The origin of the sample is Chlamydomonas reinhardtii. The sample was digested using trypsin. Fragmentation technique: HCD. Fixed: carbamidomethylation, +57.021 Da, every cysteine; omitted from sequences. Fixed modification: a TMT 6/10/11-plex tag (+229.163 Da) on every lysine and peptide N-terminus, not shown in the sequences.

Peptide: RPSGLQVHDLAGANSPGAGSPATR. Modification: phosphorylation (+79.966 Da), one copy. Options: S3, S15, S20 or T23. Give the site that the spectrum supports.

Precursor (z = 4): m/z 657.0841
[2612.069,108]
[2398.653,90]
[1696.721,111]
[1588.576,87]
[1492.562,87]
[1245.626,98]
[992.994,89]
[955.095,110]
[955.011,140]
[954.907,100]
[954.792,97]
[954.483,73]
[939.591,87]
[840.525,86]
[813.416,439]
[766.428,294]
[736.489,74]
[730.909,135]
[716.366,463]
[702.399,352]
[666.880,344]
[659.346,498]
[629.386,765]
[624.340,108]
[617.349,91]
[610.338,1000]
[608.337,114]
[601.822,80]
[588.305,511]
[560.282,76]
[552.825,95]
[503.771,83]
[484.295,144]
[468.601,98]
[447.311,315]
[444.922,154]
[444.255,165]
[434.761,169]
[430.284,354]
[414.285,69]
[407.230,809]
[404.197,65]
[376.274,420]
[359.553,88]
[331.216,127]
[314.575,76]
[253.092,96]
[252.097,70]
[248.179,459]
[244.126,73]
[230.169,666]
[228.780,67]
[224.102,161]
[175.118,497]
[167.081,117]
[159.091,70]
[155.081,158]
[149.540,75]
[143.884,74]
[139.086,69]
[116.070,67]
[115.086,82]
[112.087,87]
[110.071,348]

Site = S15; peptide = RPSGLQVHDLAGANS[Phospho]PGAGSPATR. S15 accounts for y6 at 588.305, y7 at 659.346 and y8 at 716.366, which S20 cannot do. Modification at S15 explains y6 at 588.305, y7 at 659.346 and y8 at 716.366; modification at T23 does not. Agreement with b9+++ at 407.230, b9++ at 610.338 and b11++ at 702.399 is found for S15 but not for S3.

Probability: 0.98
Annotated peaks:
m/z 110.071: imm. H
m/z 112.087: imm. R-NH3
m/z 155.081: internal PG
m/z 175.118: y1
m/z 230.169: intact tag
m/z 253.092: internal HD
m/z 407.230: b9+++
m/z 434.761: b6++
m/z 444.255: y4
m/z 444.922: b10+++
m/z 468.601: b11+++
m/z 484.295: b7++
m/z 552.825: b8++
m/z 588.305: y6
m/z 601.822: b9-NH3++
m/z 610.338: b9++
m/z 659.346: y7
m/z 666.880: b10++
m/z 702.399: b11++
m/z 716.366: y8
m/z 730.909: b12++
m/z 766.428: b13++
m/z 813.416: y9